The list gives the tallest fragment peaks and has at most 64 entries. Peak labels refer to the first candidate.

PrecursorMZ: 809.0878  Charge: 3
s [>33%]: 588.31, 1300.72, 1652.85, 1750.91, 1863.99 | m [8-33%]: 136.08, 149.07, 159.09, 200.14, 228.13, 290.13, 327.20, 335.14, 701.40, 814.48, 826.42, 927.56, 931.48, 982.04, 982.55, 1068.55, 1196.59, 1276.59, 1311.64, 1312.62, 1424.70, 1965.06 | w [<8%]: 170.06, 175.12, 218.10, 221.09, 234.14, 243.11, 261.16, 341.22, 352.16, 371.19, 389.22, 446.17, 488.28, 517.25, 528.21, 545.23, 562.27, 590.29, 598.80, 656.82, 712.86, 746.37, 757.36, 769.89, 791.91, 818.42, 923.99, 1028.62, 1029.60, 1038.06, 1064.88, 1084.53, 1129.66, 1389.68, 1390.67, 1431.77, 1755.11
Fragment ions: {"y1": 175.12, "y4": 488.28, "y6": 746.37, "y8": 931.48, "y9": 1068.55, "y10": 1196.59, "y10++": 598.80, "y11": 1311.64, "y12": 1424.70, "y12++": 712.86, "y14++": 826.42, "y15": 1750.91, "y16": 1863.99, "y17++": 982.04, "b2": 221.09, "b3": 335.14, "b5": 562.27, "y10-NH3++": 590.29, "y16-NH3++": 923.99, "b4-NH3": 446.17, "b5-NH3": 545.23, "internal QV-CO": 200.14, "internal QV": 228.13, "internal NQ": 243.11, "internal LVN": 327.20, "internal QVL": 341.22, "Imm-Y": 136.08, "y17++ isotope": 982.55}
Peptide: YGNQVLVNLIDQHGKEEALER (confidence 99%)
PTMs: none
Elemental formula: C105H169N31O35
Calculated mass: 2424.2397 Da
Error: +0.8 ppm
Bonds covered: 14 of 20
Observed mass: 2424.242 Da

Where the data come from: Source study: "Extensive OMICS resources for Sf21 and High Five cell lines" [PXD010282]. Organisms in this study: Spodoptera frugiperda and Trichoplusia ni. Experimental condition: strain: High Five; material: cells; extract: tryptic peptides, high pH reversed-phase prefractionated; method: MaxQuant Andromeda peak list, HCD FTMS. Proteins were cut into peptides with trypsin. Processing: isotope clusters collapsed and converted to charge 1; other peaks left as measured.